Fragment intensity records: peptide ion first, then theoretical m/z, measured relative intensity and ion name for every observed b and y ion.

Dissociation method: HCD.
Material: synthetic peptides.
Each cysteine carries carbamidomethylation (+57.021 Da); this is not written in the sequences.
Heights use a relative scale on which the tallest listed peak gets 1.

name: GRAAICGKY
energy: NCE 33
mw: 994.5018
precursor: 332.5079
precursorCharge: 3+
peakList:
  182.081: 0.04  # y1
  214.130: 0.18  # b2
  264.118: 0.02  # y4²⁺
  285.167: 0.31  # b3
  310.176: 0.15  # y2
  356.204: 1.00  # b4
  367.198: 0.12  # y3
  469.288: 0.12  # b5
  527.228: 0.18  # y4

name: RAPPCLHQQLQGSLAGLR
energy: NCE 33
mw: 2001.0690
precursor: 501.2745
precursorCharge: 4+
peakList:
  175.119: 0.14  # y1
  208.634: 0.02  # y4²⁺
  228.146: 0.07  # b2
  265.176: 0.02  # y5²⁺
  288.203: 0.03  # y2
  291.644: 0.02  # b5²⁺
  325.198: 0.03  # b3
  345.224: 0.33  # y3
  363.519: 0.02  # b9³⁺
  416.262: 0.69  # y4
  416.716: 0.06  # b7²⁺
  462.907: 0.04  # b12³⁺
  480.745: 0.27  # b8²⁺
  529.346: 0.21  # y5
  544.775: 1.00  # b9²⁺
  553.291: 0.02  # b15³⁺
  582.282: 0.03  # b5
  601.317: 0.41  # b10²⁺
  616.378: 0.10  # y6
  665.346: 0.12  # b11²⁺
  673.399: 0.43  # y7
  693.857: 0.13  # b12²⁺
  695.366: 0.09  # b6
  737.373: 0.08  # b13²⁺
  801.458: 0.06  # y8
  832.425: 0.09  # b7
  960.483: 0.04  # b8

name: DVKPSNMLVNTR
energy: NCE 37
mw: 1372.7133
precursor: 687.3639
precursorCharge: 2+
peakList:
  175.119: 0.04  # y1
  215.103: 0.01  # b2
  276.167: 0.02  # y2
  390.210: 0.04  # y3
  440.250: 0.01  # b4
  489.278: 0.06  # y4
  516.269: 0.04  # y9²⁺
  580.316: 0.06  # y10²⁺
  602.362: 0.06  # y5
  733.403: 0.06  # y6
  847.445: 0.08  # y7
  934.477: 0.14  # y8
  1031.530: 1.00  # y9
  1159.625: 0.03  # y10

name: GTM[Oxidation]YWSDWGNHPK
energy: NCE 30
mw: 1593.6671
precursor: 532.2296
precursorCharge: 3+
peakList:
  147.113: 0.37  # y1
  159.076: 0.27  # b2
  244.166: 0.63  # y2
  306.112: 0.08  # b3
  369.688: 0.34  # y6²⁺
  381.224: 0.15  # y3
  427.201: 0.06  # y7²⁺
  470.717: 0.05  # y8²⁺
  552.289: 1.00  # y5
  563.757: 0.15  # y9²⁺
  645.289: 0.25  # y10²⁺
  718.806: 0.29  # y11²⁺
  738.368: 0.43  # y6
  853.395: 0.30  # y7
  940.427: 0.53  # y8
  1126.506: 0.23  # y9

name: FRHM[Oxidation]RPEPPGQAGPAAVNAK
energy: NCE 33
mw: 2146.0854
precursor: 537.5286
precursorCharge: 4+
peakList:
  147.113: 0.12  # y1
  218.150: 0.05  # y2
  332.193: 0.20  # y3
  335.698: 0.94  # y7²⁺
  356.512: 0.20  # b8³⁺
  364.208: 0.11  # y8²⁺
  407.870: 0.11  # b10³⁺
  431.261: 0.17  # y4
  450.556: 0.09  # b11³⁺
  474.235: 0.06  # b12³⁺
  485.737: 0.22  # b7²⁺
  502.298: 0.39  # y5
  534.264: 0.28  # b8²⁺
  573.336: 0.41  # y6
  611.301: 0.70  # b10²⁺
  670.388: 0.77  # y7
  675.330: 1.00  # b11²⁺
  710.849: 0.16  # b12²⁺
  727.410: 0.45  # y8
  739.359: 0.53  # b13²⁺
  798.447: 0.20  # y9

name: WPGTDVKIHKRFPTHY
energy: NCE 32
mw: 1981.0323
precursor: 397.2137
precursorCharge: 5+
peakList:
  160.074: 0.03  # y2²⁺
  182.081: 1.00  # y1
  284.139: 0.03  # b2
  319.140: 0.42  # y2
  341.161: 0.02  # b3
  362.526: 0.18  # y8³⁺
  388.217: 0.06  # b10³⁺
  400.221: 0.20  # y9³⁺
  410.709: 0.06  # y6²⁺
  420.188: 0.04  # y3
  440.251: 0.03  # b11³⁺
  442.919: 0.68  # y10³⁺
  474.756: 0.32  # y7²⁺
  475.942: 0.60  # y11³⁺
  514.284: 0.28  # y12³⁺
  517.241: 0.11  # y4
  543.286: 1.00  # y8²⁺
  547.967: 0.09  # y13³⁺
  555.307: 0.02  # b14³⁺
  557.235: 0.07  # b5
  566.974: 0.18  # y14³⁺
  599.828: 0.76  # y9²⁺
  663.875: 0.48  # y10²⁺
  713.409: 0.11  # y11²⁺
  770.923: 0.07  # y12²⁺
  820.410: 0.06  # y6
  948.505: 0.11  # y7
  1085.564: 0.05  # y8

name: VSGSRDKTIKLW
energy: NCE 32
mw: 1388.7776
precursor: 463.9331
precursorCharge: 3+
peakList:
  187.108: 0.09  # b2
  205.097: 0.34  # y1
  318.181: 0.22  # y2
  446.276: 0.12  # y3
  530.319: 0.06  # y8²⁺
  536.809: 0.03  # b10²⁺
  559.360: 0.03  # y4
  593.351: 0.02  # b11²⁺
  602.346: 0.31  # y10²⁺
  645.862: 1.00  # y11²⁺
  944.516: 0.03  # b9

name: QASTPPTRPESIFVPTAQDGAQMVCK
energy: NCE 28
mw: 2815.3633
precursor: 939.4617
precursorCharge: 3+
peakList:
  147.113: 0.09  # y1
  200.103: 0.17  # b2
  287.135: 0.07  # b3
  307.143: 0.21  # y2
  388.183: 0.07  # b4
  537.252: 0.08  # y4
  576.786: 0.06  # b11²⁺
  633.328: 0.11  # b12²⁺
  653.300: 0.46  # y12²⁺
  665.311: 0.07  # y5
  706.862: 0.12  # b13²⁺
  756.396: 0.07  # b14²⁺
  793.370: 0.32  # y7
  908.396: 0.20  # y8
  936.490: 0.05  # b9
  1036.455: 0.14  # y9
  1076.537: 0.07  # b21²⁺
  1107.492: 0.22  # y10
  1208.540: 0.12  # y11
  1215.101: 0.30  # y22²⁺
  1265.625: 0.15  # y23²⁺
  1265.648: 0.15  # b12
  1305.593: 1.00  # y12
  1309.141: 0.10  # y24²⁺
  1404.661: 0.06  # y13
  1412.717: 0.09  # b13
  1511.785: 0.38  # b14

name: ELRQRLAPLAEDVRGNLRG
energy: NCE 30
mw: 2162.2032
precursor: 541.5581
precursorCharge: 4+
peakList:
  243.134: 0.01  # b2
  336.699: 0.01  # y6²⁺
  342.201: 0.01  # b5²⁺
  386.233: 1.00  # y7²⁺
  398.743: 0.01  # b6²⁺
  399.235: 0.01  # b3
  432.905: 0.01  # y12³⁺
  434.262: 0.01  # b7²⁺
  443.746: 0.02  # y8²⁺
  508.268: 0.01  # y9²⁺
  516.289: 0.02  # y5
  527.294: 0.02  # b4
  539.330: 0.01  # b9²⁺
  543.786: 0.01  # y10²⁺
  546.313: 0.01  # y15³⁺
  549.981: 0.01  # b14³⁺
  574.849: 0.01  # b10²⁺
  588.999: 0.01  # y16³⁺
  600.328: 0.01  # y11²⁺
  607.003: 0.01  # b16³⁺
  639.370: 0.02  # b11²⁺
  644.697: 0.01  # b17³⁺
  648.855: 0.04  # y12²⁺
  684.373: 0.01  # y13²⁺
  696.883: 0.59  # b12²⁺
  740.915: 0.01  # y14²⁺
  746.418: 0.01  # b13²⁺

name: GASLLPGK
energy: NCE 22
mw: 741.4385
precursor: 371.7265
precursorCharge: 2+
peakList:
  129.066: 0.39  # b2
  147.113: 0.03  # y1
  204.134: 0.05  # y2
  207.639: 0.01  # y4²⁺
  216.098: 0.15  # b3
  264.181: 0.01  # y5²⁺
  301.187: 1.00  # y3
  307.697: 0.31  # y6²⁺
  329.182: 0.07  # b4
  343.216: 0.04  # y7²⁺
  414.271: 0.76  # y4
  442.266: 0.04  # b5
  527.355: 0.24  # y5
  539.319: 0.01  # b6
  614.387: 0.97  # y6